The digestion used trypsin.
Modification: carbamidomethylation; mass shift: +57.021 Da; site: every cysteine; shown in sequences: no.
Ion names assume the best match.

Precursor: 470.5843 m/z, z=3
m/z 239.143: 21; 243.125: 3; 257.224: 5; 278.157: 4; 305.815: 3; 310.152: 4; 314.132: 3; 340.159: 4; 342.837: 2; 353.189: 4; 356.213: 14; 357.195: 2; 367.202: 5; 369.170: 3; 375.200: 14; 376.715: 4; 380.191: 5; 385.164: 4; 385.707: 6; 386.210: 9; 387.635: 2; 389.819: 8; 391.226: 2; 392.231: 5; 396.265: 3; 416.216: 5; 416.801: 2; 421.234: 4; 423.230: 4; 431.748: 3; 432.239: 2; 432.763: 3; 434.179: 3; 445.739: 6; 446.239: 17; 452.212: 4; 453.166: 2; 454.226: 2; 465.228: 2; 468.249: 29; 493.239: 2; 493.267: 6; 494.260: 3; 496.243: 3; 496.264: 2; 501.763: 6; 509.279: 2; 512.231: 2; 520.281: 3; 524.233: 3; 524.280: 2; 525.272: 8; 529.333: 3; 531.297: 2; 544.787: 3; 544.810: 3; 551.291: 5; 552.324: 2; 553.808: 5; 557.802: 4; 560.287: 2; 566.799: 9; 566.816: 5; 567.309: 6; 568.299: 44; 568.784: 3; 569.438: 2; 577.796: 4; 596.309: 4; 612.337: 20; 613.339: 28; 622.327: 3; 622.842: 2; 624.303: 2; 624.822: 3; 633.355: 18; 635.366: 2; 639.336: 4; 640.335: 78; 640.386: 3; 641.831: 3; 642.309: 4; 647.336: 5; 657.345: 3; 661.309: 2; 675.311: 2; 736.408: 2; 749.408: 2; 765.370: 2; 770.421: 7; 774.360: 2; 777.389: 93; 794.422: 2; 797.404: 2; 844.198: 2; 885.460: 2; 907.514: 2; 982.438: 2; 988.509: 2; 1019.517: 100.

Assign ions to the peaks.
y2 +MK 278.157, y4 +EL 520.281, y5 +I 633.355, y6 +H 770.421, y6++ 385.707, y7++ +A 421.234, b6 640.335, b7 +H 777.389, b8++ +I 445.739, b9 +E 1019.517, b10++ +L 566.816, y6-H2O++ 376.715, b5-H2O 551.291, b6-H2O 622.327, b7-H2O++ 380.191, b9-NH3++ 501.763, b10-H2O++ 557.802, internal IEL 356.213

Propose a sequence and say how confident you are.
IRPDSAHIELMK
Conf.: 0.95

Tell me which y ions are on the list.
y2, y4, y5, y6 and y7.

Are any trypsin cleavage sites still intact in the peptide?
Zero missed sites.